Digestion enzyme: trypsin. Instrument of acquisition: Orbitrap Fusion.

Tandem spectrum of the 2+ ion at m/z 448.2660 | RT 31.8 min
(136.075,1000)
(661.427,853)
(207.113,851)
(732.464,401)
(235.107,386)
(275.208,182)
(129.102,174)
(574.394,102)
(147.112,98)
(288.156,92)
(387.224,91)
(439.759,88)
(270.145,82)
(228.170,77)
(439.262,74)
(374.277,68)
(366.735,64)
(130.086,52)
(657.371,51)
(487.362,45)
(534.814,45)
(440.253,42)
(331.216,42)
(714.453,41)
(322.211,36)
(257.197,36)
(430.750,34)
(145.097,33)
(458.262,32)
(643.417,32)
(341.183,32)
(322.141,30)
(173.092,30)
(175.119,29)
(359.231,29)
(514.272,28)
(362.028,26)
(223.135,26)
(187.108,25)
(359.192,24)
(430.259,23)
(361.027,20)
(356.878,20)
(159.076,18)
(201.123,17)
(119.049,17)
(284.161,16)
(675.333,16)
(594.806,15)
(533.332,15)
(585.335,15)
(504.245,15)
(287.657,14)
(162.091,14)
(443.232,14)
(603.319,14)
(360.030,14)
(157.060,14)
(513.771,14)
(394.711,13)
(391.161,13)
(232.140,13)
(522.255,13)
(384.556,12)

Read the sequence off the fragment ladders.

The precursor sits at m/z 448.2660 with charge 2+, so the neutral mass is 894.517 Da.

y ladder as read from the C-terminus, with water plus a proton (19.018) as the base:
y1 147.112: +128.094 = K
y2 275.208: +128.096 = K
y3 374.277: +99.069 = V
y4 487.362: +113.085 = L/I
y5 574.394: +87.032 = S
y6 661.427: +87.033 = S
y7 732.464: +71.037 = A
Step from the last y ion to MH+: 163.06 = Y

b ladder as read from the N-terminus, with a proton (1.007) as the base:
b2 235.107: +234.100 = a mass that would fit A + Y, or F + S, or H + P
b3 322.141: +87.034 = S
b5 522.255: +200.114 = a mass that would fit L/I + S, or T + V
Interval from the last b ion to the full peptide (MH+ less H2O): 355.26 = a gap (residues unknown)

Matched to YASSLVKK, 894.517 Da calc. The steps do not tell L from I, so the letters chosen there are not shown by the ladders.

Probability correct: 99%
Fragment matches: y1 147.11 | y2 275.21 | y3 374.28 | y4 487.36 | y5 574.39 | y6 661.43 | y6^2 331.22 | y7 732.46 | y7^2 366.74 | b2 235.11 | b3 322.14 | b5 522.26 | y1-18 129.10 | y1-17 130.09 | y2-18 257.20 | y6-18 643.42 | y6-18^2 322.21 | y7-18 714.45 | b4-18 391.16 | b5-18 504.25 | b6-18 603.32 | a2 207.11 | precursor-18^2 439.26 | precursor-17^2 439.76 | int(AS) 159.08 | int(SL) 201.12 | int(VK) 228.17 | int(SSL-18) 270.15 | int(SSL) 288.16 | int(ASSL) 359.19 | int(SSLV) 387.22 | Imm-Y 136.08